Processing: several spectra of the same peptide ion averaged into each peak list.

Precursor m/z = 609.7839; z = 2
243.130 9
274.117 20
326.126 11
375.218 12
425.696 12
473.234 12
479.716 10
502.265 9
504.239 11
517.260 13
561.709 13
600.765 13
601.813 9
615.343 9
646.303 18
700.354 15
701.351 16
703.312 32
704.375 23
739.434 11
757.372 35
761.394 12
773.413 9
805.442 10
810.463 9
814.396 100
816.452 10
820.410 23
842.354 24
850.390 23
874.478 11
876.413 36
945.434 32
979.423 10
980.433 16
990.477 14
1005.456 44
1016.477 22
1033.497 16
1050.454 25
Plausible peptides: {"AMAMGGPLEDAR": 0.90}
PTMs: none
Molecular formula: C49H83N15O17S2
Calculated monoisotopic mass: 1217.5533 Da
Cleavages seen: 5 of 11
Peak annotations: 814.396: y8, 757.372: y7, 945.434: y9, 1016.477: y10, 274.117: b3, 700.354: y6, 600.765: precursor-H2O 2+, 473.234: y9 2+

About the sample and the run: The specimen is from Zea mays. Peptide fragmentation: CID.